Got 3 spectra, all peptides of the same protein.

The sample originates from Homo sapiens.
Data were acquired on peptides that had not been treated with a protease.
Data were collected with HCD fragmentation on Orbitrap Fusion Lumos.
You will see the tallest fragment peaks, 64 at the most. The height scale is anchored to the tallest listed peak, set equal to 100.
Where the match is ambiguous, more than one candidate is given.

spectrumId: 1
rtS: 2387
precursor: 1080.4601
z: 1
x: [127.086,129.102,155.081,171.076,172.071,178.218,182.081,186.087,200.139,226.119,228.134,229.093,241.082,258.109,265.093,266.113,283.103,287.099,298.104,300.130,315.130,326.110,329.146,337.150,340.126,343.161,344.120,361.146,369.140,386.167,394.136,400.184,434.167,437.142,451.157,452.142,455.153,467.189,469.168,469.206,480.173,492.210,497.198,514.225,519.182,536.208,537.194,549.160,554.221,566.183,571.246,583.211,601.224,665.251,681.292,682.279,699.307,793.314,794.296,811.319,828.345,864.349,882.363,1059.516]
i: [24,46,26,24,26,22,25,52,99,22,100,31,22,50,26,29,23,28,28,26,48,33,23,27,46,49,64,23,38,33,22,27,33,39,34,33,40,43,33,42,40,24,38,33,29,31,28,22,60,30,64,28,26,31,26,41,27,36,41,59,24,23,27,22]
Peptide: NLDGNGQEAY
P(correct): 0.99
Peak identities: 182.081 [y1] | 200.139 [a2] | 228.134 [b2] | 229.093 [int GNG] | 287.099 [int DGN] | 300.130 [int NGQ] | 315.130 [int GQE] | 329.146 [int QEA] | 343.161 [b3] | 344.120 [int DGNG] | 386.167 [int GQEA] | 400.184 [b4] | 492.210 [y4-H2O] | 497.198 [b5-NH3] | 514.225 [b5] | 554.221 [b6-NH3] | 571.246 [b6] | 681.292 [y6] | 682.279 [b7-NH3] | 699.307 [b7] | 811.319 [b8-NH3] | 828.345 [b8] | 882.363 [b9-NH3]

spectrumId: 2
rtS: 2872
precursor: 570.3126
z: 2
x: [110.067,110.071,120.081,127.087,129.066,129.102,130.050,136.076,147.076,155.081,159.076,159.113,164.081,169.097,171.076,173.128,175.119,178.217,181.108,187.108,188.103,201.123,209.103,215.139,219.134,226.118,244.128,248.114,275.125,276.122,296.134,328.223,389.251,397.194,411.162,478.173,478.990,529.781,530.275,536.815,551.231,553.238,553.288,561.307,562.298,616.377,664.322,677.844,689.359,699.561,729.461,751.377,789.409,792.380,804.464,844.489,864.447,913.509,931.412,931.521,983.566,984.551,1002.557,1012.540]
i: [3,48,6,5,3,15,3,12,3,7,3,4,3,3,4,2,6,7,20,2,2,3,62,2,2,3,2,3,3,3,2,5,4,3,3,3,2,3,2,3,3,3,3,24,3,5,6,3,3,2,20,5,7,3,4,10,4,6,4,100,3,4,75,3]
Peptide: HASDLNLLTR
P(correct): 0.99
Peak identities: 110.071 [immonium H] | 159.076 [int AS] | 175.119 [y1] | 181.108 [a2] | 209.103 [b2] | 215.139 [int LT] | 296.134 [b3] | 328.223 [int LLT] | 389.251 [y3] | 411.162 [b4] | 561.307 [precursor-H2O++] | 616.377 [y5] | 729.461 [y6] | 751.377 [b7] | 844.489 [y7] | 913.509 [y8-H2O] | 931.521 [y8] | 984.551 [y9-H2O] | 1002.557 [y9]

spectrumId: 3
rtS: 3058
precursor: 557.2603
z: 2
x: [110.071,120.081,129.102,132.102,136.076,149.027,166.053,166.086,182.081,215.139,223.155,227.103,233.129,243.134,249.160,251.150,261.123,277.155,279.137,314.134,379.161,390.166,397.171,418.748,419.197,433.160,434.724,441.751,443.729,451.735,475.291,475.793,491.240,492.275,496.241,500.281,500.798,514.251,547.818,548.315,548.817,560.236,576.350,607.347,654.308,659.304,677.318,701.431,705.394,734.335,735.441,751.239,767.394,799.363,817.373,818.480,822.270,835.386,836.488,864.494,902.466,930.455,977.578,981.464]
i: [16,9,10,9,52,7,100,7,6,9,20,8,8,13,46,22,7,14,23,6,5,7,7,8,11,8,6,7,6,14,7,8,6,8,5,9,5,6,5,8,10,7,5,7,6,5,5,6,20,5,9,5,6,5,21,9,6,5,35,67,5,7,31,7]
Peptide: YPESTVGTLM[+15.9949]
P(correct): 0.99
Peak identities: 136.076 [immonium Y] | 166.053 [y1] | 215.139 [y2-CH4SO] | 233.129 [a2] | 261.123 [b2] | 279.137 [y2] | 314.134 [int PES] | 390.166 [b3] | 419.197 [y4-H2O] | 514.251 [int PESTV] | 560.236 [b5-H2O] | 659.304 [b6-H2O] | 677.318 [b6] | 734.335 [b7] | 817.373 [b8-H2O] | 835.386 [b8] | 930.455 [b9-H2O]

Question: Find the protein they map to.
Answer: Death-associated protein kinase 1 (DAPK1, P53355).

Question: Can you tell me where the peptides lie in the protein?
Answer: HASDLNLLTR (1301-1310), YPESTVGTLM (1368-1377), NLDGNGQEAY (1402-1411).

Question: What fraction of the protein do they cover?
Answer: They account for 30 of the protein's 1430 residues (2%).